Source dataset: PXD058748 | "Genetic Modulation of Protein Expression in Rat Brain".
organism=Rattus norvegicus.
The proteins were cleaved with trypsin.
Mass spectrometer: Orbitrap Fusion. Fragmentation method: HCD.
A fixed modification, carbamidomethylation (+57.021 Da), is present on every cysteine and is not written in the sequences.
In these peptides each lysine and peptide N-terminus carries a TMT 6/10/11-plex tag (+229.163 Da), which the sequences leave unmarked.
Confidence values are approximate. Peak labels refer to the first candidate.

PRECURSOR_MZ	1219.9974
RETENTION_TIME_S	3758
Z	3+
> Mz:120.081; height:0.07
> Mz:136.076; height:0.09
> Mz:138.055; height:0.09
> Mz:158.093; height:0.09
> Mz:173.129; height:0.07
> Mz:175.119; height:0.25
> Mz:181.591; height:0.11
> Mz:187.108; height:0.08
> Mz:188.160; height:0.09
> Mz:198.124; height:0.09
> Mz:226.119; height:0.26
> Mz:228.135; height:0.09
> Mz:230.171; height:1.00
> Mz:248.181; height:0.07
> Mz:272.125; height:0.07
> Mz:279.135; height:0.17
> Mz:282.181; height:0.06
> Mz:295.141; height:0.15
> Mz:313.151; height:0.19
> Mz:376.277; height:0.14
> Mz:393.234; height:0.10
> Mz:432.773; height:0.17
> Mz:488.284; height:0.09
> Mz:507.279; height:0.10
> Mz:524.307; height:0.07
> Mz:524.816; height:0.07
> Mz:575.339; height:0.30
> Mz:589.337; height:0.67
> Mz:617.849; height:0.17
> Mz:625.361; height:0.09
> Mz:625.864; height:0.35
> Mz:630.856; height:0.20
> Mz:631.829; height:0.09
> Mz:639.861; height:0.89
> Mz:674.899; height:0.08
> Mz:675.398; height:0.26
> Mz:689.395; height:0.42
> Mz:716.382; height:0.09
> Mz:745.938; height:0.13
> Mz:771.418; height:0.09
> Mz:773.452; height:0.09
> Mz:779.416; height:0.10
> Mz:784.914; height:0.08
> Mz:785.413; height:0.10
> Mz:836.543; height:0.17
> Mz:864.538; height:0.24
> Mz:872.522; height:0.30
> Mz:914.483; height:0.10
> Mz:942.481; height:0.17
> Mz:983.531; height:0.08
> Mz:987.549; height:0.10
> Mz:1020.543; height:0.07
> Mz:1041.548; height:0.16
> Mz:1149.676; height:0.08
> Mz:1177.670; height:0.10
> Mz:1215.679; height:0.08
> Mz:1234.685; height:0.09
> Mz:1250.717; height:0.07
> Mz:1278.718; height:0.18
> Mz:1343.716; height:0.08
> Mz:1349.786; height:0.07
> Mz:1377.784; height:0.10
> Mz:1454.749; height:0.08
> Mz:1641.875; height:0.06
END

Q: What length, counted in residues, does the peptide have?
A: Residues: 29.

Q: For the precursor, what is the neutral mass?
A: It comes to 3656.970 Da, via (m/z − 1.00728) × 3.

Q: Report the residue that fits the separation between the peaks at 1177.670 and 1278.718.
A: A difference of 101.048 is observed; it matches threonine (T), residue mass 101.048.

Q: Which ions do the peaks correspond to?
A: y1+ +R (175.119), y4+ +LAE (488.284), y7+ +VVS (773.452), y8+ +V (872.522), y9+ +D (987.549), y12+ +ENL (1343.716), y15+ +GLQ (1641.875), b1+ +Y (393.234), b2+ +N (507.279), b3+ +K (864.538), b3++ (432.773), b5++ +PS (524.816), b6+ +E (1177.670), b6++ (589.337), b7+ +T (1278.718), b7++ (639.861), b8+ +V (1377.784), b8++ (689.395), b9++ +I (745.938), y1-NH3+ (158.093), y13-NH3+ (1454.749), b7-H2O++ (630.856), a3+ (836.543), a6+ (1149.676), a7+ (1250.717), a8+ (1349.786), int SV (187.108), int PQ-CO (198.124), int PQ (226.119), int NL (228.135), int VDG (272.125), int PQS-H2O (295.141), int PQS (313.151), imm(Y) (136.076), cleaved tag (230.171)

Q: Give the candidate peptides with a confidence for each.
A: YNKPSETVIPQSVDGLQENLDVVVSLAER (99%)

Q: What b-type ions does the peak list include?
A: b1, b2, b3, b5, b6, b7, b8 and b9.

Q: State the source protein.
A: CDC16 cell division cycle 16 homolog (S. cerevisiae) (Cdc16, Q4V884), residues 212 to 240.

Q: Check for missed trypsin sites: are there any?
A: No.